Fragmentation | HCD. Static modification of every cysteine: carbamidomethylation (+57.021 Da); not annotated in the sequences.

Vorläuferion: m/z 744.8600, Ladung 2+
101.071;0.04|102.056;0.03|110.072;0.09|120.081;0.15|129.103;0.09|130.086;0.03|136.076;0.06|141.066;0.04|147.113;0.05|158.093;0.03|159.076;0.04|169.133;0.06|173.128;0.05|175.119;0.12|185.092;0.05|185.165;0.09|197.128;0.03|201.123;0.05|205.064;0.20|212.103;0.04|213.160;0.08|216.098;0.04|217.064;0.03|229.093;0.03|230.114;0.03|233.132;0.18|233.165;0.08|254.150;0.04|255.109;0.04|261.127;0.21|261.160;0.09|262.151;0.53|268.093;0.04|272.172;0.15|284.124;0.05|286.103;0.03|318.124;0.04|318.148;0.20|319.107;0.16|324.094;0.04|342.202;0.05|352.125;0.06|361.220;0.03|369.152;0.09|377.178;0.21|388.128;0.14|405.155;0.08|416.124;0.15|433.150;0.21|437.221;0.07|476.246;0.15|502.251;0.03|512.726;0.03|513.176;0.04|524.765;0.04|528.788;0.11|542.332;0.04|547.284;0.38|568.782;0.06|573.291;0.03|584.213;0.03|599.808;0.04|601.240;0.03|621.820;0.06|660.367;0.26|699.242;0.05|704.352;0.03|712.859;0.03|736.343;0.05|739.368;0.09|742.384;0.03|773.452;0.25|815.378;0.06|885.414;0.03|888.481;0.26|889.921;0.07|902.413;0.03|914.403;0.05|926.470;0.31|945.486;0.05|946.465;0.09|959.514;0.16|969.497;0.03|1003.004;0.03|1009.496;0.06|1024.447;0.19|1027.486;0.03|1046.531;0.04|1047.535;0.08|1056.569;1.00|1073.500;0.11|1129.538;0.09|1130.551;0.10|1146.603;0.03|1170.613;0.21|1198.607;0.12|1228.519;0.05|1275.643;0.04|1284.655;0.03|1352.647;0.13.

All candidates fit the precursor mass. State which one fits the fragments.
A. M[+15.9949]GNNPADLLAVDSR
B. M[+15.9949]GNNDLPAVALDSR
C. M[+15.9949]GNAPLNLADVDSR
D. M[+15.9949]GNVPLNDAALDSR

Selected: A, M[+15.9949]GNNPADLLAVDSR.

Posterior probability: 0.99
Peak annotations:
175.12: y1
262.15: y2
377.18: y3
476.25: y4
547.28: y5
660.37: y6
773.45: y7
888.48: y8
959.51: y9
1056.57: y10
528.79: y10++
1170.61: y11
1284.66: y12
205.06: b2
319.11: b3
433.15: b4
601.24: b6
158.09: y1-NH3
141.07: b2-CH4SO
255.11: b3-CH4SO
369.15: b4-CH4SO
416.12: b4-NH3
513.18: b5-NH3
584.21: b6-NH3
699.24: b7-NH3
405.16: a4
712.86: p-CH4SO++
736.34: p-NH3++
212.10: internal NP
229.09: internal NN
284.12: internal PAD
342.20: internal DLL